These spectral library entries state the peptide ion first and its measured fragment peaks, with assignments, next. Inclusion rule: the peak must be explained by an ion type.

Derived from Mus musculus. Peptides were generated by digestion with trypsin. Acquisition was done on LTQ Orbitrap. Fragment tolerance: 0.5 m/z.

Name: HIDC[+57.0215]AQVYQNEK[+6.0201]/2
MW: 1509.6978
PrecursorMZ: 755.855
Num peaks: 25
223.13 58 a(2)
251.22 138 b(2)
348.25 97 b(3)-H2O
366.25 54 b(3)
396.29 54 y(3)
506.26 62 y(4)-H2O
507.37 63 y(4)-NH3
524.35 75 y(4)
597.36 52 b(5)
687.22 389 y(5) or y(11) 2+
725.17 190 b(6)
747.15 390 prec-H2O 2+
786.37 152 y(6)
824.50 278 b(7)
914.54 84 y(7)
985.47 103 y(8)
987.48 174 b(8)
1115.53 146 b(9)
1145.49 220 y(9)
1229.43 46 b(10)
1243.57 49 y(10)-NH3
1260.57 999 y(10)
1261.59 63 y(10) iso1
1358.54 118 b(11)
1373.59 128 y(11)
Match confidence: 99%

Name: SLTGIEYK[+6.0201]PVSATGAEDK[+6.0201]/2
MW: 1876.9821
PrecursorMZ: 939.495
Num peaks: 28
454.13 49 b(5)-H2O
525.12 69 y(5)
583.28 124 b(6)-H2O
601.35 60 b(6)
626.29 113 y(6)
694.89 62 y(13)-H2O 2+
697.26 62 y(7)
746.38 124 b(7)-H2O
764.41 52 b(7)
784.40 134 y(8)
788.79 128 y(15) 2+
839.64 296 y(16) 2+
898.40 56 b(8)
930.54 222 prec-H2O 2+
962.51 114 y(10)-H2O
980.53 999 y(10)
981.46 174 y(10) iso1
1094.70 73 b(10)
1095.62 39 b(10) iso1
1114.70 268 y(11)
1277.68 421 y(12)
1278.68 68 y(12) iso1
1353.58 45 b(13)
1388.60 81 y(13)-H2O
1406.70 227 y(13)
1407.81 48 y(13) iso1
1611.02 117 b(16)
1725.69 101 b(17)
Match confidence: 99%

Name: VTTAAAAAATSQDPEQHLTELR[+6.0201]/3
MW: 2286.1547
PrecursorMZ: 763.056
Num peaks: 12
686.35 342 y(11) 2+
730.19 593 y(12) 2+ or y(21) 3+
780.43 523 y(13) 2+
811.29 103 b(10)-H2O
816.07 935 y(14) 2+
829.44 112 b(10)
851.68 768 y(15) 2+
886.92 560 y(16) 2+
922.69 682 y(17) 2+
958.15 605 y(18) 2+
1044.30 999 b(12)
1128.56 94 y(9)
Match confidence: 99%